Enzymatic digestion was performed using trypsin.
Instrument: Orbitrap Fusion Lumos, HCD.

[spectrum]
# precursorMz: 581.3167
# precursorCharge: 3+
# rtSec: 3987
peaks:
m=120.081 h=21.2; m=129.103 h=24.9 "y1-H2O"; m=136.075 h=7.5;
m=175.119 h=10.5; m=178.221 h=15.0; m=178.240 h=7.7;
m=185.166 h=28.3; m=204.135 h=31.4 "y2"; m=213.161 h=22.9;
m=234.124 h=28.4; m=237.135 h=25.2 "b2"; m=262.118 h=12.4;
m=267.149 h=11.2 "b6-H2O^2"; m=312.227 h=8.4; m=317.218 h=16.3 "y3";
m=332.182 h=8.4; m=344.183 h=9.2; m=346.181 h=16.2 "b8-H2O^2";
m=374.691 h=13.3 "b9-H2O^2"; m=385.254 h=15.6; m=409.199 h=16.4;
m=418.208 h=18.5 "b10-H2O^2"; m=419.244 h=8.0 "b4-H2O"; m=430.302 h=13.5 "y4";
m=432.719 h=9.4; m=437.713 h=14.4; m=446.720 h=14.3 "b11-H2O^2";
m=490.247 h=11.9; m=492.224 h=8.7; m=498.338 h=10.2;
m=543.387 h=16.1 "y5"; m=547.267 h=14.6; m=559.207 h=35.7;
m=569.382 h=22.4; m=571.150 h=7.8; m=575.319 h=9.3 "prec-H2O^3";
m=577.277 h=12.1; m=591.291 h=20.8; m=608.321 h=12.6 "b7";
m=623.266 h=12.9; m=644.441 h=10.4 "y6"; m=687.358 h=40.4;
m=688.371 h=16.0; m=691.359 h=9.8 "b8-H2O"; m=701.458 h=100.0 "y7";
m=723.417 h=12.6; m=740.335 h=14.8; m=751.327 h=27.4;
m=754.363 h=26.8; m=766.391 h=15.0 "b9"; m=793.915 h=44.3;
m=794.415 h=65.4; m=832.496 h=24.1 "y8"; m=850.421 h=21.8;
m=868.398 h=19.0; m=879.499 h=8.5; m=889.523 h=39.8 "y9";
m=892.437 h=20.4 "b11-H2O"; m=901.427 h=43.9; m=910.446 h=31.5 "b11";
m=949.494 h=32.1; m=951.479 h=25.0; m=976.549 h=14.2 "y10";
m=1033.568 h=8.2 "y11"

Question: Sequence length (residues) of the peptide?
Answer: Residue count: 19.

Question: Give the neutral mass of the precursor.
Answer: Result 1740.928 Da; calc: (m/z − 1.00728) × 3.

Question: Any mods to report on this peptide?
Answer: No, none to report.

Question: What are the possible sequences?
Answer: VHSLGGGTGSGMGTLLLGK
Posterior probability: 0.99
Other candidates: none close

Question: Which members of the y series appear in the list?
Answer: y2, y3, y4, y5, y6, y7, y8, y9, y10 and y11.